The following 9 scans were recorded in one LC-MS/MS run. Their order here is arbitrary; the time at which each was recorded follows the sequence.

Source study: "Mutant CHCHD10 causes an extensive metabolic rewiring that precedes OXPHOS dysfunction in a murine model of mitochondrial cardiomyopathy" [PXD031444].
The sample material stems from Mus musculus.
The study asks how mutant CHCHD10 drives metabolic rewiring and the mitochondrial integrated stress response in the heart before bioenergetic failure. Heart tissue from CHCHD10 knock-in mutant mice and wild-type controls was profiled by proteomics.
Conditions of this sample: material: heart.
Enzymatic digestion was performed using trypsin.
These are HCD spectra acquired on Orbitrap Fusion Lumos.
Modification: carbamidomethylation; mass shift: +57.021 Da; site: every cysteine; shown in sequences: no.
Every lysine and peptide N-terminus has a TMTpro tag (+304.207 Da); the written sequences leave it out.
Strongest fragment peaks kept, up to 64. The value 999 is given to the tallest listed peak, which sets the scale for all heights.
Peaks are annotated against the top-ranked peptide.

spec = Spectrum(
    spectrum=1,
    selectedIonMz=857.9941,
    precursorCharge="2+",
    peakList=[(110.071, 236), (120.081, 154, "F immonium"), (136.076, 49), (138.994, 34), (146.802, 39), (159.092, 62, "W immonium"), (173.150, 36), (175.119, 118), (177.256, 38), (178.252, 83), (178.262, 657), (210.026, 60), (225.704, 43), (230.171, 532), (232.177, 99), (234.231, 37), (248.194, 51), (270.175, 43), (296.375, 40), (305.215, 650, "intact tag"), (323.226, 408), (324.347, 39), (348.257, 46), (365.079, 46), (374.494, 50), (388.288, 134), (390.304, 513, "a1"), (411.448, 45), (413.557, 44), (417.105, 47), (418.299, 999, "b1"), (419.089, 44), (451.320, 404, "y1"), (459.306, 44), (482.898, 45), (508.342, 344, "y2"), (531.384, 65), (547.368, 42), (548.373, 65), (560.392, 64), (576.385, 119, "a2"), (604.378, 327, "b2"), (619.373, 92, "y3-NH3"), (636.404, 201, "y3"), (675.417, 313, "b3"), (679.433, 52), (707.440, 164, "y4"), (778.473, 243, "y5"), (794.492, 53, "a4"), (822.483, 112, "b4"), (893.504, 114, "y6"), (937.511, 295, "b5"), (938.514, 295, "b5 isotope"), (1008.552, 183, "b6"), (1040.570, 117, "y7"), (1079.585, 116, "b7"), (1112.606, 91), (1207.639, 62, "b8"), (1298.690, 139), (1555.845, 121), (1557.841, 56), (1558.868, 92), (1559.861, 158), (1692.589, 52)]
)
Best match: LWAFDAAQGK
Match confidence: confident
Runners-up: none
Recorded at 75.8 min

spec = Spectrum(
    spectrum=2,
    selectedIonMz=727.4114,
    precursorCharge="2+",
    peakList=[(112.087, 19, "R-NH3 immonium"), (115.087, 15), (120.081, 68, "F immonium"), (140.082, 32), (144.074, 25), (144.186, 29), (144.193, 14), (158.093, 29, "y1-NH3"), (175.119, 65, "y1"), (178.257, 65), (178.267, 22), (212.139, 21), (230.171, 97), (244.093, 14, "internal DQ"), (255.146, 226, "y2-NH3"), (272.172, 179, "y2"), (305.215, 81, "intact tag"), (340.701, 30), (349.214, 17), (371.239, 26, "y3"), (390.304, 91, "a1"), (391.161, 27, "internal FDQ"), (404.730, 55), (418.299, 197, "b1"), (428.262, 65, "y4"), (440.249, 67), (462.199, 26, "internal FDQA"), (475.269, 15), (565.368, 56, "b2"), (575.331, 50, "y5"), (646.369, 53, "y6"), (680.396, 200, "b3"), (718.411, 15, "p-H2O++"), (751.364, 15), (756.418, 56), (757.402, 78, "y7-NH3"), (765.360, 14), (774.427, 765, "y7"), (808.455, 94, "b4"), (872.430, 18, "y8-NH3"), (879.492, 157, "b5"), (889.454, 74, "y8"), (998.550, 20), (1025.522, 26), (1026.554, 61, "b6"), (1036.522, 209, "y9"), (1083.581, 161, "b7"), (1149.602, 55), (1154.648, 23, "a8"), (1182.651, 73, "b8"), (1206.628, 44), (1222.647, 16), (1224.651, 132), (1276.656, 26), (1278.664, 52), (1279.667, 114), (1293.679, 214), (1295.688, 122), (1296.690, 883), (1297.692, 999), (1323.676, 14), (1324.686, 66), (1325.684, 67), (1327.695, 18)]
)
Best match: LFDQAFGVPR
Match confidence: confident
Runners-up: none
Recorded at 76.1 min

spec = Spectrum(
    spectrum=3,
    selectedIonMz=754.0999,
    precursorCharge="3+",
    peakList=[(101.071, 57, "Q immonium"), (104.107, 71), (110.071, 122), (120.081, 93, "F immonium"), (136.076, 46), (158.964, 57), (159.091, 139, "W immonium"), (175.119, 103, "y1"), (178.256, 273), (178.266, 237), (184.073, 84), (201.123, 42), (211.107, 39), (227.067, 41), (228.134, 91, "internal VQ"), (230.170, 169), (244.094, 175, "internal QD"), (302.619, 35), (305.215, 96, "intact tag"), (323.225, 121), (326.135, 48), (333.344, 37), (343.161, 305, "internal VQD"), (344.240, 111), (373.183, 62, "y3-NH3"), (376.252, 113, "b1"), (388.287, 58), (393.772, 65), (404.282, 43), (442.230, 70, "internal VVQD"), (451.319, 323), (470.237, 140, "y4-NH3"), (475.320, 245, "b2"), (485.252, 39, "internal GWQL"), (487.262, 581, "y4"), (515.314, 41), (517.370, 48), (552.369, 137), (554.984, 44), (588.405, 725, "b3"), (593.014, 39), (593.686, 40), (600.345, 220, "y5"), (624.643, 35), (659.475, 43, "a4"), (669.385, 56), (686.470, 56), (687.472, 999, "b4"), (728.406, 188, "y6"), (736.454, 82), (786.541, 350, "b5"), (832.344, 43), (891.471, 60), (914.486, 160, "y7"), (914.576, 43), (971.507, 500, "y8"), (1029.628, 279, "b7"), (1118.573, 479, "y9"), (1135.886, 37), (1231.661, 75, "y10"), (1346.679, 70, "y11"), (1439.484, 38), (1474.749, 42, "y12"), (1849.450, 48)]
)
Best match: AVIVVQDIFGWQLPNTR
Match confidence: confident
Runners-up: none
Recorded at 118.6 min

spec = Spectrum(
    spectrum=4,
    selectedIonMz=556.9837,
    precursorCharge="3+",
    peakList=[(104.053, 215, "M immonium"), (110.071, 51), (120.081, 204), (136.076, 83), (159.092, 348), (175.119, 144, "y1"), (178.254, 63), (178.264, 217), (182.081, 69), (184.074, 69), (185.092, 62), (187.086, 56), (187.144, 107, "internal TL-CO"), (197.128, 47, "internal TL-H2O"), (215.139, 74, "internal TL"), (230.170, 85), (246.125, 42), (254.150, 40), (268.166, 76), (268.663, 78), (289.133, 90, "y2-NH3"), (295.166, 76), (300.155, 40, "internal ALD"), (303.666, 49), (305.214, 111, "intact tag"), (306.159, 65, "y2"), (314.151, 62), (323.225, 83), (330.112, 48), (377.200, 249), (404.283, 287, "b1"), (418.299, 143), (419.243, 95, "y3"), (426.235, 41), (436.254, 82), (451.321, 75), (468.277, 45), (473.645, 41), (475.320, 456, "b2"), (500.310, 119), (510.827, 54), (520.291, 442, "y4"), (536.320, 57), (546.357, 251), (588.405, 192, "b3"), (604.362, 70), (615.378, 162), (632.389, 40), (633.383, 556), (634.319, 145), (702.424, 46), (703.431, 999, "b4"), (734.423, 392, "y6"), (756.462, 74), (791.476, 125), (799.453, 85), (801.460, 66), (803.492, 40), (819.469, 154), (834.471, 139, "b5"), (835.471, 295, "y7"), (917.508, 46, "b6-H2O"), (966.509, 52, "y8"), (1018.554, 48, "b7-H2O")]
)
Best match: VALDMTTLTIMR
Match confidence: confident
Runners-up: none
Recorded at 88.9 min

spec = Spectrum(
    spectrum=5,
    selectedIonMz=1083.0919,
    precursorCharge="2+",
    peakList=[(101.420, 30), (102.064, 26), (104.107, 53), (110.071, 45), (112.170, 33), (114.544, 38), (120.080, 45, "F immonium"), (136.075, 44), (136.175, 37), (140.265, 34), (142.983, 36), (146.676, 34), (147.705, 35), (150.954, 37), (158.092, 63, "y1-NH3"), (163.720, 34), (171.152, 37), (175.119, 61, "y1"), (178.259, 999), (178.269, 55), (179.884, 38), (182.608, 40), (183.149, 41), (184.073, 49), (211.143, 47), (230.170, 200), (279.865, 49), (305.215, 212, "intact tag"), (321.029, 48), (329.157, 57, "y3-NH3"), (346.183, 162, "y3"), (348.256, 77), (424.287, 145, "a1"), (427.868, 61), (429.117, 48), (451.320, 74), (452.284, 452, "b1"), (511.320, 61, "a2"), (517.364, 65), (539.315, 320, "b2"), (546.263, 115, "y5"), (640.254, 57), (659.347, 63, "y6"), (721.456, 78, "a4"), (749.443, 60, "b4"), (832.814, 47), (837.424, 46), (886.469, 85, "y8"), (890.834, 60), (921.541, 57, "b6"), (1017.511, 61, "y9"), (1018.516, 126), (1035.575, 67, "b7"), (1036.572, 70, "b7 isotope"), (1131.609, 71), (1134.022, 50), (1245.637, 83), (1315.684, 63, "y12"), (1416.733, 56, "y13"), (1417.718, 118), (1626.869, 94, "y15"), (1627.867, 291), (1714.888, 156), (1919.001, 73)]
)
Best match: FSPLTANLMNLLAENGR
Match confidence: confident
Runners-up: none
Recorded at 114.5 min

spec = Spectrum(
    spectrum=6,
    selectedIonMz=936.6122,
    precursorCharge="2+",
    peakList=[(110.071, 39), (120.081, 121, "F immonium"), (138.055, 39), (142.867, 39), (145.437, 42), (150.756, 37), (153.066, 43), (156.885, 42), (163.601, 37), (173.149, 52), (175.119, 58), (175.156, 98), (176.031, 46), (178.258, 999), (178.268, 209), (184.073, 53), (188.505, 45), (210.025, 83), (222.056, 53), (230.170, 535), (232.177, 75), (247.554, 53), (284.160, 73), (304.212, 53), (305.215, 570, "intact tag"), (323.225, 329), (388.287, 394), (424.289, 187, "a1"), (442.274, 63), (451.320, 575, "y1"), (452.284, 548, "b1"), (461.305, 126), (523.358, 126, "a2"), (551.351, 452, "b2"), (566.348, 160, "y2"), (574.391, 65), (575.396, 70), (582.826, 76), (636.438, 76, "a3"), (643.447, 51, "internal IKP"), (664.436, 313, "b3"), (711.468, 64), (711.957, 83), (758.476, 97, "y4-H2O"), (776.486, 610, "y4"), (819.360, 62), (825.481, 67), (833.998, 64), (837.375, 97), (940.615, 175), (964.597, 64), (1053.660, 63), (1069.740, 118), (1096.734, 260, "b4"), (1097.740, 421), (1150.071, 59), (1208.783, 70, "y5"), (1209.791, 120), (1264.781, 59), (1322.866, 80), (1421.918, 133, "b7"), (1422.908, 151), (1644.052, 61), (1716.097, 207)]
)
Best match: FVIKPIDK
Match confidence: confident
Runners-up: none
Recorded at 63.7 min

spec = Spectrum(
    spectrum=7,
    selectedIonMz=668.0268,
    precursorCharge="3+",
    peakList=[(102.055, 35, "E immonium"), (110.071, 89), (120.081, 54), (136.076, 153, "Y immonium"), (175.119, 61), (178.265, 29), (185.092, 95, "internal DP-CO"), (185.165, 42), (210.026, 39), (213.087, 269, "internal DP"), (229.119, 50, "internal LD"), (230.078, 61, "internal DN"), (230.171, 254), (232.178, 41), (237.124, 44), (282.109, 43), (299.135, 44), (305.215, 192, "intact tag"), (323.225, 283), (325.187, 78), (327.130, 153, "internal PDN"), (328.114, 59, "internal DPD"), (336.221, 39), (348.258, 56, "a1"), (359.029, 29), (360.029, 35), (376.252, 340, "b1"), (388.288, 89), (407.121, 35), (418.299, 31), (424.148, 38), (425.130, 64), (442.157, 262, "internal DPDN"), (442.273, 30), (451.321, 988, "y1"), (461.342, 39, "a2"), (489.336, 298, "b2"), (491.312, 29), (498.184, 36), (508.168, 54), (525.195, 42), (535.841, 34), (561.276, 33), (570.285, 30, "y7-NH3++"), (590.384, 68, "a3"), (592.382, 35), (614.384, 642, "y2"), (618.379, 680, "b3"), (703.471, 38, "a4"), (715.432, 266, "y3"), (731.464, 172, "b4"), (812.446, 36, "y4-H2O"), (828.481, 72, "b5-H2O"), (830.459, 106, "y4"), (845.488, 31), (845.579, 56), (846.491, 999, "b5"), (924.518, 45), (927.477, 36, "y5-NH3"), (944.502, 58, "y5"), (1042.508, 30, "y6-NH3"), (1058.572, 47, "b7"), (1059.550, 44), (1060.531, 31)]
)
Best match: ALELDPDNDTYK
Match confidence: confident
Runners-up: none
Recorded at 58.4 min

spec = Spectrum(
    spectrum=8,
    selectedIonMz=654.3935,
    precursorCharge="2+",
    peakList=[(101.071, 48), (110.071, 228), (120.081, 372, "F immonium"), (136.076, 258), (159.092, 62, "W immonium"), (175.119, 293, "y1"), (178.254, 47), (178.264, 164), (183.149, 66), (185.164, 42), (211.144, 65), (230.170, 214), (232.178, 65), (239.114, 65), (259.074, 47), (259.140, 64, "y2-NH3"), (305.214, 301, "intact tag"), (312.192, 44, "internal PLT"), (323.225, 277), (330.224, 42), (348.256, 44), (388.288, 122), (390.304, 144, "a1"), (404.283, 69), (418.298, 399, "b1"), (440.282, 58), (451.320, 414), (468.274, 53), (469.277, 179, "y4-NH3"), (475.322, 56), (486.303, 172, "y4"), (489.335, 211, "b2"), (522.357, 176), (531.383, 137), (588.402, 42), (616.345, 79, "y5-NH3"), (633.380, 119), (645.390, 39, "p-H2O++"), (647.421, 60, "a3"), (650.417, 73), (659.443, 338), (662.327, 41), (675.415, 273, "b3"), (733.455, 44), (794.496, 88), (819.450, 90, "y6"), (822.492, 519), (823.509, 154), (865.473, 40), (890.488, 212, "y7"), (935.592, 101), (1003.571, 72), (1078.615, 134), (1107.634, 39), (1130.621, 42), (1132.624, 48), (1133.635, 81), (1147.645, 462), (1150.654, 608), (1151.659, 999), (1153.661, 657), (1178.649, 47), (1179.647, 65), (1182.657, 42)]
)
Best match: LAWFPLTR
Match confidence: confident
Runners-up: none
Recorded at 89.9 min

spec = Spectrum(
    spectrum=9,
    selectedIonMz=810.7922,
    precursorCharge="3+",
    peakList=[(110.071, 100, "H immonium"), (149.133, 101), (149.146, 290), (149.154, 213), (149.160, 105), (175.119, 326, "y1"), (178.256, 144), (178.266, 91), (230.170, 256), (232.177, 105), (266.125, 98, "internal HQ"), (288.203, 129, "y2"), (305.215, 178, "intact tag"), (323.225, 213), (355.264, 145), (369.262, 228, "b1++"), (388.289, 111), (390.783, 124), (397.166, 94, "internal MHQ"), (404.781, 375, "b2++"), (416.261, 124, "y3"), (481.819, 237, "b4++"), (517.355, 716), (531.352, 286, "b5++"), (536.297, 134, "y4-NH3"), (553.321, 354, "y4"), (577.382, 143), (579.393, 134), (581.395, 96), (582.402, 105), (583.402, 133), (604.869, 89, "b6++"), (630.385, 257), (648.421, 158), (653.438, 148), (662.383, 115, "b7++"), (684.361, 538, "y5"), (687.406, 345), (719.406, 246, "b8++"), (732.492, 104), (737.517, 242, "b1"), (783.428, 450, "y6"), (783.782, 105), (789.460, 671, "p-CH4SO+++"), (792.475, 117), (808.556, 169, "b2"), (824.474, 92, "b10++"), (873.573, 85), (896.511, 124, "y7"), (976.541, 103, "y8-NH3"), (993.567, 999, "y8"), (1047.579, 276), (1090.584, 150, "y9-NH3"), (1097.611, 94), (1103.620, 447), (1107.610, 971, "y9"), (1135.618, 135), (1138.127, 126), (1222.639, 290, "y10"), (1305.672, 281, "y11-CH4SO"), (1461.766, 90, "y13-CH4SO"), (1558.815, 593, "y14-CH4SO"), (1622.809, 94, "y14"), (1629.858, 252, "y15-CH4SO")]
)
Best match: KAPGVM[+15.9949]DNPLVMHQLR
Match confidence: confident
Runners-up: none
Recorded at 46.8 min